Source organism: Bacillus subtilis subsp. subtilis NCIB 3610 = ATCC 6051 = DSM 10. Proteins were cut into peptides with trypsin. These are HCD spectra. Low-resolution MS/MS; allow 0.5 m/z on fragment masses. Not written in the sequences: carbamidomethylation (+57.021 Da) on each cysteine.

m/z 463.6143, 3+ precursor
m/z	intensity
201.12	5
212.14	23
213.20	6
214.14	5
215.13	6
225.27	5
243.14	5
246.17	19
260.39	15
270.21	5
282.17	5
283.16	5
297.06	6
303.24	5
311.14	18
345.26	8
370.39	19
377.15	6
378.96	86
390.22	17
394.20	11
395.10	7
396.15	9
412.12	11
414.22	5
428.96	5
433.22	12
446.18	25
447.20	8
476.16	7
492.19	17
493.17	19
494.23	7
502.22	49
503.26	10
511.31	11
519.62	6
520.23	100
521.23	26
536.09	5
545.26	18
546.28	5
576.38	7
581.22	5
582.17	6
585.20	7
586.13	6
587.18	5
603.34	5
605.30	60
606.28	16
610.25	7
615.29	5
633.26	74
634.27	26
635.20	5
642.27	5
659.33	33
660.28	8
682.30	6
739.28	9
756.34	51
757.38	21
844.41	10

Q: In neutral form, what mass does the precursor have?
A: The neutral mass is 1387.821 Da, from (m/z − 1.00728) × 3.

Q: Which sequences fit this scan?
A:
#1 RLYSLPNVTVVK (confidence 99%)

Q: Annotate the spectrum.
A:
* 246.17 = y2
* 345.26 = y3
* 446.18 = y4
* 545.26 = y5
* 659.33 = y6
* 756.34 = y7
* 378.96 = y7++
* 270.21 = b2
* 433.22 = b3
* 520.23 = b4
* 633.26 = b5
* 844.41 = b7
* 502.22 = b4-H2O
* 615.29 = b5-H2O
* 492.19 = a4
* 605.30 = a5
* 447.20 = y4 M+1
* 503.26 = b4-H2O M+1
* 521.23 = b4 M+1
* 546.28 = y5 M+1
* 634.27 = b5 M+1
* 660.28 = y6 M+1
* 757.38 = y7 M+1

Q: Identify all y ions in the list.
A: y2, y3, y4, y5, y6 and y7.

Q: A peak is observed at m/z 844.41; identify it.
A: m/z 844.41: b7, the first 7 residues (RLYSLPN), charge 1+.